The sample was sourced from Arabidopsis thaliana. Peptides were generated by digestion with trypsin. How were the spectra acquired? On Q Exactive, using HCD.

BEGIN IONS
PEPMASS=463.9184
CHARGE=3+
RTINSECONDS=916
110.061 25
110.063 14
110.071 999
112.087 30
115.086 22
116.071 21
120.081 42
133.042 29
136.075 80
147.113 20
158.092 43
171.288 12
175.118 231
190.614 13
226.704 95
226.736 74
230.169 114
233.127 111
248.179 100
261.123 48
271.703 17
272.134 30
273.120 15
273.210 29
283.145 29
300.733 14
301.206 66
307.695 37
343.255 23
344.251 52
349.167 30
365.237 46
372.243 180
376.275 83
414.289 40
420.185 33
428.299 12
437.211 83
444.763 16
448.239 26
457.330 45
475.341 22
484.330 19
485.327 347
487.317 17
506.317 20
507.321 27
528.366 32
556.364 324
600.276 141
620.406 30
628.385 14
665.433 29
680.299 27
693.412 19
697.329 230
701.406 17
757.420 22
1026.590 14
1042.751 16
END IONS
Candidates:
#1 [+229.1629]-AALAHPYFDR | 99%
Mods: a TMT 6/10/11-plex tag on the N-terminus
Formula: C62[13C]4H97N16[15N]O16
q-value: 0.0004
Neutral mass: 1388.733 Da
Order taken from the database: F8-D9
Fragment matches: 110.071 = imm. H | 112.087 = imm. R-NH3 | 120.081 = imm. F | 136.075 = imm. Y | 158.092 = y1-NH3 | 175.118 = y1 | 230.169 = whole tag | 233.127 = internal PY-CO | 261.123 = internal PY | 272.134 = y2-H2O | 273.120 = y2-NH3 | 273.210 = a1 | 301.206 = b1 | 344.251 = a2 | 349.167 = y5^2+ | 372.243 = b2 | 420.185 = y3-NH3 | 437.211 = y3 | 457.330 = a3 | 485.327 = b3 | 528.366 = a4 | 556.364 = b4 | 600.276 = y4 | 680.299 = y5-NH3 | 697.329 = y5